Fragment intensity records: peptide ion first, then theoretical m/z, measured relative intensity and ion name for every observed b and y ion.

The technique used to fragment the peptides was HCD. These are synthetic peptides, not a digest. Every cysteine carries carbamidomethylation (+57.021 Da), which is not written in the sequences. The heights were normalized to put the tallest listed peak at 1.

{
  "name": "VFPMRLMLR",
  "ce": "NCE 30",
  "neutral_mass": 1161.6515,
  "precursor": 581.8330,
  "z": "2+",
  "data": [[175.119,1.00,"y1"],[247.144,0.30,"b2"],[458.765,0.76,"y7^2+"],[532.299,0.44,"y8^2+"],[916.522,0.15,"y7"],[988.547,0.54,"b8"]]
}

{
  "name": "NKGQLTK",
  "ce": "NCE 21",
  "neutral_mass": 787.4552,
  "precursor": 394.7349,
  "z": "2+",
  "data": [[147.113,0.20,"y1"],[243.145,0.08,"b2"],[248.160,0.12,"y2"],[337.713,0.29,"y6^2+"],[361.245,0.06,"y3"],[489.303,0.05,"y4"],[541.309,0.06,"b5"],[546.325,1.00,"y5"],[642.357,0.10,"b6"],[674.420,0.09,"y6"]]
}

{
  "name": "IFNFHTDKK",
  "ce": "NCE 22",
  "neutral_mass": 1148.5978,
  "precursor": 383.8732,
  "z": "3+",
  "data": [[147.113,0.10,"y1"],[261.160,0.06,"b2"],[275.208,0.17,"y2"],[314.674,0.02,"y5^2+"],[388.208,0.04,"y6^2+"],[390.235,0.01,"y3"],[445.230,0.50,"y7^2+"],[502.253,0.01,"b8^2+"],[518.764,1.00,"y8^2+"],[628.341,0.06,"y5"],[775.410,0.03,"y6"]]
}

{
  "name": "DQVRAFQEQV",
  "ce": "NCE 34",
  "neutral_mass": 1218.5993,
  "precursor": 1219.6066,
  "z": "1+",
  "data": [[244.093,0.36,"b2"],[246.145,0.05,"y2"],[343.161,0.13,"b3"],[375.187,0.03,"y3"],[499.262,0.27,"b4"],[503.246,0.05,"y4"],[570.299,0.07,"b5"],[650.314,0.04,"y5"],[717.368,0.07,"b6"],[721.352,0.02,"y6"],[845.426,0.06,"b7"],[877.453,0.06,"y7"],[974.469,0.30,"b8"],[976.521,0.05,"y8"],[1102.528,0.09,"b9"],[1104.580,1.00,"y9"]]
}

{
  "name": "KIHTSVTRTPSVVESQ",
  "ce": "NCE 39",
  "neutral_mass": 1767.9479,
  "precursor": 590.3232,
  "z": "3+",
  "data": [[147.076,1.00,"y1"],[234.108,0.52,"y2"],[242.186,0.06,"b2"],[284.166,0.04,"b5^2+"],[379.245,0.17,"b3"],[462.275,0.08,"b8^2+"],[480.293,0.04,"b4"],[512.799,0.05,"b9^2+"],[561.325,0.02,"b10^2+"],[567.325,0.05,"b5"],[604.841,0.40,"b11^2+"],[654.375,0.50,"b12^2+"],[666.393,0.03,"b6"],[703.909,0.18,"b13^2+"],[768.431,0.06,"b14^2+"],[1208.675,0.03,"b11"],[1307.743,0.04,"b12"]]
}

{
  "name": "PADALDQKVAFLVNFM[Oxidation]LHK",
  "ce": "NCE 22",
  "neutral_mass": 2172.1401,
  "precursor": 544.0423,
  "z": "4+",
  "data": [[147.113,0.01,"y1"],[169.097,0.01,"b2"],[284.124,0.01,"b3"],[284.172,0.01,"y2"],[346.183,0.01,"y5^2+"],[355.161,0.01,"b4"],[403.205,0.01,"y6^2+"],[452.739,0.01,"y7^2+"],[468.245,0.01,"b5"],[469.751,0.01,"b9^2+"],[488.279,0.01,"y12^3+"],[505.269,0.01,"b10^2+"],[530.966,0.03,"y13^3+"],[544.291,1.00,"y4"],[578.803,0.01,"b11^2+"],[582.815,0.01,"y9^2+"],[583.272,0.02,"b6"],[607.003,0.01,"y15^3+"],[618.334,0.01,"y10^2+"],[630.682,0.01,"y16^3+"],[635.346,0.01,"b12^2+"],[667.868,0.01,"y11^2+"],[669.024,0.01,"y17^3+"],[676.352,0.01,"b18^3+"],[684.880,0.01,"b13^2+"],[691.360,0.01,"y5"],[692.703,0.01,"y18^3+"],[711.331,0.01,"b7"],[741.901,0.01,"b14^2+"],[805.403,0.01,"y6"],[839.426,0.01,"b8"],[904.471,0.01,"y7"],[1156.600,0.01,"b11"]]
}

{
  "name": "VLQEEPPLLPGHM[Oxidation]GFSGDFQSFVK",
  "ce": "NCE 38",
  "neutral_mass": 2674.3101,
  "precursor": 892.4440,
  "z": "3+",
  "data": [[147.113,0.79,"y1"],[197.128,0.08,"y3^2+"],[213.160,1.00,"b2"],[246.181,0.69,"y2"],[341.218,0.84,"b3"],[470.261,0.31,"b4"],[480.282,0.73,"y4"],[599.304,0.07,"b5"],[608.340,0.13,"y5"],[751.840,0.07,"y13^2+"],[755.409,0.42,"y6"],[780.351,0.04,"y14^2+"],[828.877,0.38,"y15^2+"],[870.436,0.08,"y7"],[885.419,0.07,"y16^2+"],[927.457,0.19,"y8"],[990.488,0.03,"y18^2+"],[1014.489,0.26,"y9"],[1039.014,0.08,"y19^2+"],[1161.557,0.10,"y10"],[1218.579,0.36,"y11"],[1365.614,0.10,"y12"],[1559.695,0.04,"y14"],[1656.748,0.16,"y15"]]
}

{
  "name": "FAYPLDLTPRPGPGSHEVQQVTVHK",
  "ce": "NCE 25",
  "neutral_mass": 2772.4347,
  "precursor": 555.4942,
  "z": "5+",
  "data": [[147.113,0.07,"y1"],[192.124,0.09,"y3^2+"],[195.124,0.01,"y5^3+"],[219.113,1.00,"b2"],[242.648,0.02,"y4^2+"],[284.172,0.09,"y2"],[292.182,0.02,"y5^2+"],[356.211,0.01,"y6^2+"],[382.176,0.31,"b3"],[383.240,0.05,"y3"],[420.240,0.03,"y7^2+"],[469.775,0.04,"y8^2+"],[482.588,0.02,"y13^3+"],[484.288,0.34,"y4"],[534.296,0.05,"y9^2+"],[583.356,0.13,"y5"],[587.816,0.02,"b10^2+"],[618.331,0.34,"y17^3+"],[646.341,0.07,"y11^2+"],[652.013,0.19,"y18^3+"],[688.350,0.04,"b19^3+"],[689.708,0.16,"y19^3+"],[707.340,0.06,"b6"],[711.415,0.06,"y6"],[728.050,0.45,"y20^3+"],[731.036,0.02,"b20^3+"],[765.745,0.24,"y21^3+"],[798.096,0.28,"y22^3+"],[839.473,0.07,"y7"],[938.542,0.03,"y8"]]
}

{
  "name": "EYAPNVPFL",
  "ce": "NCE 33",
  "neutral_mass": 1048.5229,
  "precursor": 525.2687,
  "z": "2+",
  "data": [[132.102,0.73,"y1"],[279.170,0.61,"y2"],[293.113,0.12,"b2"],[364.150,0.11,"b3"],[376.223,1.00,"y3"],[475.292,0.08,"y4"],[575.246,0.18,"b5"],[674.314,0.52,"b6"]]
}

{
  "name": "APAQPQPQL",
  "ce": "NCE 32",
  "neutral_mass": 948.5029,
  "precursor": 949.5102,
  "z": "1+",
  "data": [[169.097,0.05,"b2"],[240.134,0.04,"b3"],[260.160,0.04,"y2"],[357.213,1.00,"y3"],[368.193,0.35,"b4"],[465.246,0.06,"b5"],[485.272,0.02,"y4"],[582.325,0.27,"y5"],[593.304,0.30,"b6"],[690.357,0.01,"b7"],[710.383,0.02,"y6"],[818.416,0.02,"b8"],[878.473,0.02,"y8"]]
}